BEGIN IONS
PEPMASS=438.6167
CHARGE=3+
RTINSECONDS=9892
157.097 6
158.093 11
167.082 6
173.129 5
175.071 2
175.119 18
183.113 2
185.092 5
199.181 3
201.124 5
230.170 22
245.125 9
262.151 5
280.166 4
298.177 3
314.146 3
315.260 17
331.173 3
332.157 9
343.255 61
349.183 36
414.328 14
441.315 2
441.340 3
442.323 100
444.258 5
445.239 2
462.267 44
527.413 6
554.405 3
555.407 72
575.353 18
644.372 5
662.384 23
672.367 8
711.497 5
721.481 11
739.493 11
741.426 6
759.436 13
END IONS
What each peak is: y1 = 175.119 | y2 = 262.151 | y3 = 349.183 | y4 = 462.267 | y5 = 575.353 | y6 = 662.384 | y7 = 759.436 | b1 = 343.255 | b2 = 442.323 | b3 = 555.407 | b5 = 739.493 | y1-NH3 = 158.093 | y2-NH3 = 245.125 | y3-H2O = 331.173 | y3-NH3 = 332.157 | y4-H2O = 444.258 | y4-NH3 = 445.239 | y6-H2O = 644.372 | y7-H2O = 741.426 | b5-H2O = 721.481 | a1 = 315.260 | a2 = 414.328 | a3 = 527.413 | a5 = 711.497 | PS-CO internal = 157.097 | PS-H2O internal = 167.082 | SL-CO internal = 173.129 | SS internal = 175.071 | SL-H2O internal = 183.113 | PS internal = 185.092 | SL internal = 201.124 | LPS-H2O internal = 280.166 | LPS internal = 298.177 | cleaved tag = 230.170
Potential peptides:
#1 (+229.16)-LVLPSLISSR (99%)
PTMs: a TMT 6/10/11-plex tag on the N-terminus
Formula: C57[13C]4H109N14[15N]O16
Theoretical neutral mass: 1312.8281 Da
Share of listed intensity explained: 96%
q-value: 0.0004
From protein: Methanethiol oxidase (SELENBP1, Q13228)
Location: 94-103

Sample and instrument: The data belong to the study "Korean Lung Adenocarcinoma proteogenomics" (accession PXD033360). Sample species: Homo sapiens. The sample: material: lung tissue; clinical group: never-smoker lung adenocarcinoma without EGFR or ALK alteration; extract: tryptic peptides, high-pH reversed-phase fraction, global proteome; fraction: 8. Digestion was done with trypsin. Instrument and fragmentation method: Q Exactive, HCD.